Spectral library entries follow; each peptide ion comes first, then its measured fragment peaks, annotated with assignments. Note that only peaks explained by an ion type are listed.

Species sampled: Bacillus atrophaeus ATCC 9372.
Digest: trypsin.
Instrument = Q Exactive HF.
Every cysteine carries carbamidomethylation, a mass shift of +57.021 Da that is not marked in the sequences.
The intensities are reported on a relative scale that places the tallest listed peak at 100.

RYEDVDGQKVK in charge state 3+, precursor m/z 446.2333
101.071 4 immonium Q
102.056 3 immonium E
129.102 33 y1-H2O+
130.086 10 y1-NH3+
147.113 13 y1+
186.088 4 int(GQ)
187.108 4 int(DV-CO)
215.103 3 int(DV)
246.181 5 y2+
271.668 2 y5-NH3++
280.182 11 y5++
301.114 4 int(DGQ)
320.172 9 b2+
337.696 5 y6++
374.276 5 y3+
387.229 2 y7++
413.250 6 int(GQKV)
421.216 2 a3+
440.231 3 precursor-H2O+++
449.214 14 b3+
485.306 2 y4-NH3+
547.215 3 b4-NH3+
559.356 21 y5+
564.241 100 b4+
586.786 2 b10-H2O++
595.792 4 b10++
656.374 4 y6-H2O+
657.363 3 y6-NH3+
663.309 14 b5+
674.384 27 y6+
778.337 11 b6+
835.350 3 b7+
935.419 2 a8+
963.408 4 b8+
Certainty: 0.99

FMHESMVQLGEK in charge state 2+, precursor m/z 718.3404
110.071 64 immonium H
120.081 9 immonium F
129.102 34 y1-H2O+
130.086 13 y1-NH3+
147.113 27 y1+
239.114 9 int(HE-CO)
249.099 8 int(HE-H2O)
251.120 19 a2+
258.144 8 y2-H2O+
267.109 22 int(HE)
269.106 10 int(MH)
333.175 25 y3+
398.161 14 b3-H2O+
416.175 32 b3+
446.259 15 y4+
545.220 14 b4+
557.298 8 y5-NH3+
570.281 6 y10-H2O++
574.322 8 y5+
579.283 100 y10++
644.802 13 y11++
804.424 13 y7+
891.456 55 y8+
990.409 7 b8+
1002.506 8 y9-H2O+
1020.501 55 y9+
1157.553 21 y10+
Certainty: 0.99

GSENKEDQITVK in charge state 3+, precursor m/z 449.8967
102.055 50 immonium E
117.066 48 a2+
129.102 100 y1-H2O+
130.086 47 y1-NH3+
145.061 32 b2+
147.113 92 y1+
246.181 35 y2+
347.228 44 y3+
460.311 23 y4+
480.767 13 y8++
529.281 18 y9-NH3++
537.789 32 y9++
571.342 22 y5-NH3+
593.305 48 y10-H2O++
703.400 17 y6+
832.433 36 y7+
Certainty: 0.99

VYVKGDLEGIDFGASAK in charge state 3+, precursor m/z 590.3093
129.102 48 y1-H2O+
130.086 8 y1-NH3+
136.076 37 immonium Y
143.118 20 int(GI-CO)
147.113 15 y1+
171.112 9 int(GI)
218.150 11 y2+
228.170 6 int(VK)
235.143 44 a2+
263.138 24 b2+
286.139 7 int(GDL)
305.182 20 y3+
320.123 4 int(DFG)
362.205 5 b3+
376.219 9 y4+
391.159 5 int(DFGA)
414.235 8 int(KGDL)
415.179 4 int(GDLE)
433.240 35 y5+
580.307 52 y6+
662.350 8 b6+
695.335 100 y7+
704.352 8 y14++
775.434 16 b7+
808.420 7 y8+
865.443 31 y9+
943.486 6 b9-H2O+
961.500 31 b9+
994.491 4 y10+
1189.604 5 b11+
1262.593 4 y13-NH3+
1279.606 7 y13+
Certainty: 0.99

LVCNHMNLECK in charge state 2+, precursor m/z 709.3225
129.103 43 y1-H2O+
133.044 52 immonium C(cam)
147.113 28 y1+
185.165 41 a2+
307.142 100 y2+
603.245 48 y9++
652.776 22 y10++
663.317 30 y5+
755.329 26 b6+
1111.504 25 b9+
1205.499 22 y9+
1206.504 23 y9+ M+1
Certainty: 0.99